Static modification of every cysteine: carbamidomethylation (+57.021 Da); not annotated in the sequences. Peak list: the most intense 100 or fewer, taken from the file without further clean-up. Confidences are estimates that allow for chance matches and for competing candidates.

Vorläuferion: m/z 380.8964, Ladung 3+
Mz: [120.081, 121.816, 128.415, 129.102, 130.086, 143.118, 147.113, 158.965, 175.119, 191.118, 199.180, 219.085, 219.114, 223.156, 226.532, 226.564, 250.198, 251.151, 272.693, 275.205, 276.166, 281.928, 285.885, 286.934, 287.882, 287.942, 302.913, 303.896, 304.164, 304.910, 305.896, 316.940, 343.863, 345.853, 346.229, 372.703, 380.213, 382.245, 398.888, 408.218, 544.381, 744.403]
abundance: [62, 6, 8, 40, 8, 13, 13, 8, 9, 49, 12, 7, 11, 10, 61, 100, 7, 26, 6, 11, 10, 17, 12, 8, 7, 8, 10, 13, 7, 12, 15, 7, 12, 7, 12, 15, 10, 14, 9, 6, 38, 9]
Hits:
1. LLVAPAKGDTR (90%)
Mods: none; Chemical formula: C50H89N15O15; Precursor mass error: +1.0 ppm; Matched intensity: 9%; Bond coverage: 4 of 10; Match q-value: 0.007; Precursor neutral mass: 1139.667 Da
Matched peaks:
mz,ion
372.70,y7^2+
199.18,a2
276.17,y2
175.12,y1
744.40,y7
408.22,y8^2+

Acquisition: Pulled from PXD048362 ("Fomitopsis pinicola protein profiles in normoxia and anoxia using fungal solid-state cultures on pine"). organism=Fomitopsis pinicola. The proteins had been digested by trypsin. Tandem mass spectra were obtained on Orbitrap Exploris 480.